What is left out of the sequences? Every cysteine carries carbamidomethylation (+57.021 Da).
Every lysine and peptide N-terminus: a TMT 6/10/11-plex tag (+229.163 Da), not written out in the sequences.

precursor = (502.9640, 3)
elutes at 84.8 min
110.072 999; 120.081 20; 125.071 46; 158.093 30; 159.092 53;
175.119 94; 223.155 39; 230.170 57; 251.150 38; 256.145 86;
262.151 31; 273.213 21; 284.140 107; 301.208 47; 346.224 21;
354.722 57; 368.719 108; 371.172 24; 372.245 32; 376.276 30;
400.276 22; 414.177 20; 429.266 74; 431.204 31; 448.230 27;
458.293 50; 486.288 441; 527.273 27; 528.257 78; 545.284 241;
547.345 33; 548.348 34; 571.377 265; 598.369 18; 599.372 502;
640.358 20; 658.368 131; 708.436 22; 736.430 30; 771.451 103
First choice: AAGGLHLLPWSR
Confidence in the match: 0.99
Other candidates: none
Error: +2.1 ppm; Matched intensity: 93%; Backbone bonds with an ion: 11 of 11; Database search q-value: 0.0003; Taxon: Homo sapiens; Observed mass: 1505.870 Da; Order not shown by the fragments: none
Matched peaks:
| m/z | ion |
|---|---|
| 175.119 | y1 |
| 262.151 | y2 |
| 448.230 | y3 |
| 545.284 | y4 |
| 658.368 | y5 |
| 771.451 | y6 |
| 301.208 | b1 |
| 372.245 | b2 |
| 429.266 | b3 |
| 486.288 | b4 |
| 599.372 | b5 |
| 736.430 | b6 |
| 368.719 | b6^2 |
| 158.093 | y1-17 |
| 431.204 | y3-17 |
| 527.273 | y4-18 |
| 528.257 | y4-17 |
| 640.358 | y5-18 |
| 273.213 | a1 |
| 458.293 | a4 |
| 571.377 | a5 |
| 708.436 | a6 |
| 223.155 | LH-28 internal |
| 251.150 | LH internal |
| 256.145 | PW-28 internal |
| 284.140 | PW internal |
| 371.172 | PWS internal |
| 110.072 | immonium H |
| 159.092 | immonium W |
| 230.170 | intact tag |

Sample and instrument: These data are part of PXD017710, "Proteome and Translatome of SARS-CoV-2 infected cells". Organism of origin: Homo sapiens. The sample: run type: fraction series; material: cells; fraction: 8. Protease for the digest: trypsin. Setup: Q Exactive HF, HCD.